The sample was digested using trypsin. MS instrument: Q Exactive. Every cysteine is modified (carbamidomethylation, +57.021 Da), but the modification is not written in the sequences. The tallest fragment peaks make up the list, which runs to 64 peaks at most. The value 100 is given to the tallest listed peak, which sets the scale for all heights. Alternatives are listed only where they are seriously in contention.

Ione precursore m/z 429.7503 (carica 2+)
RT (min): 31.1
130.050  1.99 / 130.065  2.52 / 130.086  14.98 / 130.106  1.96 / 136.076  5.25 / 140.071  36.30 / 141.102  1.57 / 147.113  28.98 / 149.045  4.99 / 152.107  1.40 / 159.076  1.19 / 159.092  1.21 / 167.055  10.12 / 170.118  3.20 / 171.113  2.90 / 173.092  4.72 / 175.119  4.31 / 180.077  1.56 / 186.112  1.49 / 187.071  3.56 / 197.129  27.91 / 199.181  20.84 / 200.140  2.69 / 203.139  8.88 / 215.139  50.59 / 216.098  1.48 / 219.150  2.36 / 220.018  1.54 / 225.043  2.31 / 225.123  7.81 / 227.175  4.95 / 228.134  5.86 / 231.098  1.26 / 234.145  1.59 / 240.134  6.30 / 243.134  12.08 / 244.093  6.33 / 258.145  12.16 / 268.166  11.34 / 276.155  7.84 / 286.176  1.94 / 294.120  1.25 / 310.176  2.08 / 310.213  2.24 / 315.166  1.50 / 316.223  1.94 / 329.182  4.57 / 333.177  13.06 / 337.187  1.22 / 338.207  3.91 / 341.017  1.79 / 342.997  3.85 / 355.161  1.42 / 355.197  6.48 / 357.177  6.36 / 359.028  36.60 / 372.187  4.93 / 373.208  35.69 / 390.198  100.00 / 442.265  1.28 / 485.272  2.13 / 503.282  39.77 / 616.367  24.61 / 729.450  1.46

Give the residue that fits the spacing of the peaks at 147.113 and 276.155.
The observed gap, 129.042, agrees with the residue mass of glutamate (E), 129.043.

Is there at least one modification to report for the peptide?
No, none to report.

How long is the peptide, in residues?
It has 8 residues.

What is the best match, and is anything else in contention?
ELLIGGEK
Conf.: 99%
Lower-ranked matches: none

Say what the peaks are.
130.086 is y1-NH3+, 147.113 is y1+, 159.076 is GE-CO internal, 171.113 is IG internal, 187.071 is GE internal, 199.181 is LL-CO internal, 215.139 is a2+, 225.123 is b2-H2O+, 227.175 is LL internal, 228.134 is IGG internal, 243.134 is b2+, 244.093 is GGE internal, 258.145 is y2-H2O+, 276.155 is y2+, 315.166 is y3-H2O+, 333.177 is y3+, 338.207 is b3-H2O+, 357.177 is IGGE internal, 372.187 is y4-H2O+, 390.198 is y4+, 485.272 is y5-H2O+, 503.282 is y5+, 616.367 is y6+, 729.450 is y7+

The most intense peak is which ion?
Identity of m/z 390.198: y4+ - the last 4 residues (GGEK), charge 1+.

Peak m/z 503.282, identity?
m/z 503.282 is due to y5+, that is, the last 5 residues (IGGEK), charge 1+.

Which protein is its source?
Fibrinogen A-alpha chain (O97641), residues 380 to 387 (other genes whose proteins hold it: 2).

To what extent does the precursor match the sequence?
+0.2 ppm, based on a calculated m/z of 429.7502.